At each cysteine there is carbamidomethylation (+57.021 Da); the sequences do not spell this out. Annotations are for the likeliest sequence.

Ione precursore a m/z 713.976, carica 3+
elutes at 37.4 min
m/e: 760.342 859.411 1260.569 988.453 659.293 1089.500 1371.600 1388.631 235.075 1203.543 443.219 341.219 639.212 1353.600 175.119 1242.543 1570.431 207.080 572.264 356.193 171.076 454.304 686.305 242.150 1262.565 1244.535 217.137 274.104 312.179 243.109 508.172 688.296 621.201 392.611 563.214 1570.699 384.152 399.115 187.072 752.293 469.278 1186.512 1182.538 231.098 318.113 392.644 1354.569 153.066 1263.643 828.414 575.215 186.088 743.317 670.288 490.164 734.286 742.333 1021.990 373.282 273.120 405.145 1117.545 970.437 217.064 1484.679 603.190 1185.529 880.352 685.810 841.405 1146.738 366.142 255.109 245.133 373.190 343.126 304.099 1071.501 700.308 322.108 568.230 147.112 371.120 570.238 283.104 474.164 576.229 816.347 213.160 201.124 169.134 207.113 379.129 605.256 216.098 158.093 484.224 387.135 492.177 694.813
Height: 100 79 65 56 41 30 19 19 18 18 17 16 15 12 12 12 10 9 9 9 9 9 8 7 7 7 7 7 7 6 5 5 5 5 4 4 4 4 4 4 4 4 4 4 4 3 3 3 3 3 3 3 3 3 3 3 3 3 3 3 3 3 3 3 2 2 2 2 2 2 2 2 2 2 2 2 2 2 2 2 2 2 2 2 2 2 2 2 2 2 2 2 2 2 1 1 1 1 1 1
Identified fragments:
175.119  y1+
312.179  y2+
443.219  y3+
572.264  y4+
659.293  y5+
760.342  y6+
859.411  y7+
988.453  y8+
1089.500  y9+
1203.543  y10+
1260.569  y11+
1388.631  y12+
694.813  y12++
235.075  b2+
322.108  b3+
379.129  b4+
508.172  b5+
639.212  b6+
752.293  b7+
880.352  b8+
158.093  y1-NH3+
742.333  y6-H2O+
743.317  y6-NH3+
841.405  y7-H2O+
970.437  y8-H2O+
1185.529  y10-H2O+
1186.512  y10-NH3+
1371.600  y12-NH3+
685.810  y12-H2O++
686.305  y12-NH3++
1484.679  y13-NH3+
171.076  b2-CH4SO+
217.064  b2-H2O+
304.099  b3-H2O+
490.164  b5-H2O+
575.215  b6-CH4SO+
621.201  b6-H2O+
688.296  b7-CH4SO+
734.286  b7-H2O+
207.080  a2+
186.088  internal QG
187.072  internal GE
201.124  internal VT
216.098  internal NT
217.137  internal ML-CO
231.098  internal TE
242.150  internal LQ
245.133  internal ML
255.109  internal GNT-H2O
273.120  internal GNT
274.104  internal SGE
318.113  internal GEM
373.190  internal MLQ
405.145  internal SGEM
Top hit: M(+15.99)SSGEMLQGNTEVTSEMHR
Assignment confidence: confident
Modifications: oxidation on M1; Elemental formula: C83H138N26O34S3; Calculated monoisotopic mass: 2138.9031 Da; Matched intensity: 78%; Cleavages seen: 17 of 18; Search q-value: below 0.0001; Residues the ladder does not order: M1-S2

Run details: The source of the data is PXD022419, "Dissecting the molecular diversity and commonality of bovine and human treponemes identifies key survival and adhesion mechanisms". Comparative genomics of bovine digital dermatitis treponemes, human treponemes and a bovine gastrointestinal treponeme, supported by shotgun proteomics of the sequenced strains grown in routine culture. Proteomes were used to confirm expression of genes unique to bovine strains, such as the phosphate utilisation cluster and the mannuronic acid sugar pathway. The peptides result from digestion with trypsin. The measurements were made on Q Exactive.